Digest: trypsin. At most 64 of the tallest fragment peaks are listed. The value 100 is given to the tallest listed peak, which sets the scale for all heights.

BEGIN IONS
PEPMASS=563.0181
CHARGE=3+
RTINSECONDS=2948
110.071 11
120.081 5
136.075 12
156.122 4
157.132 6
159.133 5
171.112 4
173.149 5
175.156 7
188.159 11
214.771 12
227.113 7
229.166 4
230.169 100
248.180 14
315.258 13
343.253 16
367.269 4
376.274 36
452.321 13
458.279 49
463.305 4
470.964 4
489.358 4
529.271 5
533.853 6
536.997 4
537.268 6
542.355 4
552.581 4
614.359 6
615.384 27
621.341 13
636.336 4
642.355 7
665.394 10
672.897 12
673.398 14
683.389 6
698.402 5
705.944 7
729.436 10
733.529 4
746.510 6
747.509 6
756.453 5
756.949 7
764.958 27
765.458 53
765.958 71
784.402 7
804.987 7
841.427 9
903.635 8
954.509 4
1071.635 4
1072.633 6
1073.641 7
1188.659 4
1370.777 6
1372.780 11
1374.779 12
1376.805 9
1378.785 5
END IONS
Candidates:
- [+229.1629]-LDYYGLK[+229.1629]K[+229.1629] - 99%
Mods: a TMT 6/10/11-plex tag on the N-terminus, a TMT 6/10/11-plex tag on K7 and a TMT 6/10/11-plex tag on K8; Error: -0.0 ppm; Share of listed intensity explained: 45%; Bond coverage: 7 of 7; Precursor neutral mass: 1686.032 Da; Order taken from the database: none
Fragment matches:
* 136.075 = imm. Y
* 230.169 = tag ion
* 315.258 = a(1)
* 343.253 = b(1)
* 367.269 = y(2) 2+
* 376.274 = y(1)
* 452.321 = y(4) 2+
* 458.279 = b(2)
* 533.853 = y(5) 2+
* 615.384 = y(6) 2+
* 621.341 = b(3)
* 672.897 = y(7) 2+
* 673.398 = y(7) 2+ isotope
* 733.529 = y(2)
* 784.402 = b(4)
* 841.427 = b(5)
* 903.635 = y(4)
* 954.509 = b(6)